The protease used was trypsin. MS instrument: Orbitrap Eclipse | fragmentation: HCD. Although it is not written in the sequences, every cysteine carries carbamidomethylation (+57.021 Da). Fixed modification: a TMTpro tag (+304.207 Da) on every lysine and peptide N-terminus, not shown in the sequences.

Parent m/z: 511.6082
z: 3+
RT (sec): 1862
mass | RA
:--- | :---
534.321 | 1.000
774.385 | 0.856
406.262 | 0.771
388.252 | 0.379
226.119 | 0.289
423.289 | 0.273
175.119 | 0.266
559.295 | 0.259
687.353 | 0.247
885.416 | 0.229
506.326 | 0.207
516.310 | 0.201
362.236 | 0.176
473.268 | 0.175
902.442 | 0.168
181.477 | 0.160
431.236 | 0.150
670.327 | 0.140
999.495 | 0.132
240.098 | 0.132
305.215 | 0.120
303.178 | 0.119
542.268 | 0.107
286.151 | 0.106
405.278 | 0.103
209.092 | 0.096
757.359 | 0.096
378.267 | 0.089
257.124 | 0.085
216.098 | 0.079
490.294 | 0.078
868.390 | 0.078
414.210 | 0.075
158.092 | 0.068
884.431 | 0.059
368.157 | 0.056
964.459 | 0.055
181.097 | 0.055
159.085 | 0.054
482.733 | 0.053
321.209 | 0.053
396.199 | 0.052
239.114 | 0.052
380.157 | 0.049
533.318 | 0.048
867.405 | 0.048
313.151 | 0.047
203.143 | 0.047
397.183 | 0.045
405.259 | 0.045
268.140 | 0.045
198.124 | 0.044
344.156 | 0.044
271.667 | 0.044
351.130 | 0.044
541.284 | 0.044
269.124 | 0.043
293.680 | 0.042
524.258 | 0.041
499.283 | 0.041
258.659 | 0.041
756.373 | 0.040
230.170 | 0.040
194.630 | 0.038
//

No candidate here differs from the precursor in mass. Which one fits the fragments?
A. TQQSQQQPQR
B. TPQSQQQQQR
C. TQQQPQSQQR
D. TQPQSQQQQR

Select D (TQPQSQQQQR).

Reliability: firm
Ion assignments:
y1 175.119
y2 303.178
y3 431.236
y4 559.295
y5 687.353
y6 774.385
y7 902.442
y8 999.495
b1 406.262
b2 534.321
y1-NH3 158.092
y2-NH3 286.151
y3-NH3 414.210
y4-H2O 541.284
y4-NH3 542.268
y5-NH3 670.327
y6-H2O 756.373
y6-NH3 757.359
y7-H2O 884.431
y7-NH3 885.416
b2-H2O 516.310
a1 378.267
a2 506.326
internal QP-CO 198.124
internal QS 216.098
internal QP 226.119
internal QQ 257.124
internal PQS 313.151
internal QSQ 344.156
intact tag 305.215